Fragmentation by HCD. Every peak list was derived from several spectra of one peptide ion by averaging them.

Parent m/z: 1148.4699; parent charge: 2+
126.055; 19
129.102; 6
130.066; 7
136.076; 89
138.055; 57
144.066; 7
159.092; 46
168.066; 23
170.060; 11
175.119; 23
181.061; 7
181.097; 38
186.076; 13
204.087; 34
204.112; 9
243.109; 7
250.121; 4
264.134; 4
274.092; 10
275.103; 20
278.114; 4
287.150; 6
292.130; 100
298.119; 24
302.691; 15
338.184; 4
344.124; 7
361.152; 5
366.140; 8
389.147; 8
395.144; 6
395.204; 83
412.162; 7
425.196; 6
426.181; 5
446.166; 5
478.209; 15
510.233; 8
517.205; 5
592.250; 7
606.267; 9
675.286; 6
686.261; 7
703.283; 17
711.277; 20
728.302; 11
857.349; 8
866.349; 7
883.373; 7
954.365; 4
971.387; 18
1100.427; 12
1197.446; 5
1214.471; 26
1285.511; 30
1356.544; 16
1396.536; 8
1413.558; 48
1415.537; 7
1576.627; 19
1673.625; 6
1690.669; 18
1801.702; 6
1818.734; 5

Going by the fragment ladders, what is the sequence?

Precursor at m/z 1148.4699 and 2+, hence neutral mass 2294.925 Da.

y series, read from the C-terminus, beginning at water plus a proton (19.018):
y1 175.119: +156.101 = R
y2 338.184: +163.065 = Y
y3 395.204: +57.020 = G
y4 510.233: +115.029 = D
y 728.302: +218.069 = a gap consistent with A + M(+15.99), or M + S
y 857.349: +129.047 = E
y 971.387: +114.038 = N
y 1100.427: +129.040 = E
y 1214.471: +114.044 = N
y 1285.511: +71.040 = A
y 1356.544: +71.033 = A
y 1413.558: +57.014 = G
y 1576.627: +163.069 = Y
y 1690.669: +114.042 = N
y 1818.734: +128.065 = Q
What remains between the final y ion and the whole peptide (MH+)? 477.20 = a stretch of undetermined residues

Reading the b ions from the N-terminus, with a proton (1.007) as the start:
b2 292.130: +291.123 = a gap consistent with Q + Y
b3 478.209: +186.079 = W
b4 606.267: +128.058 = Q
b6 883.373: +277.106 = a gap consistent with N + Y

Combined: (291.123 Da)WQNYGAANENE(218.069 Da)DGYR. These steps give only the mass of each gap.

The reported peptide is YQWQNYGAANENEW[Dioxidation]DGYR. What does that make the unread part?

- YQ: calculated 291.122, observed 291.123
- W[Dioxidation]: calculated 218.069, observed 218.069
Whole peptide: calculated 2294.925 Da, measured 2294.925.

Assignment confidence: very strong, 99%
Identified fragments:
175.119	y(1)
338.184	y(2)
395.204	y(3)
510.233	y(4)
728.302	y(5)
857.349	y(6)
971.387	y(7)
1100.427	y(8)
1214.471	y(9)
1285.511	y(10)
1356.544	y(11)
1413.558	y(12)
1576.627	y(13)
1690.669	y(14)
1818.734	y(15)
292.130	b(2)
478.209	b(3)
606.267	b(4)
883.373	b(6)
711.277	y(5)-NH3
954.365	y(7)-NH3
1197.446	y(9)-NH3
1396.536	y(12)-NH3
1801.702	y(15)-NH3
275.103	b(2)-NH3
703.283	b(5)-NH3
866.349	b(6)-NH3
264.134	a(2)
243.109	int QN
250.121	int NY-CO
278.114	int NY
592.250	int WQNY
136.076	Imm-Y
159.092	Imm-W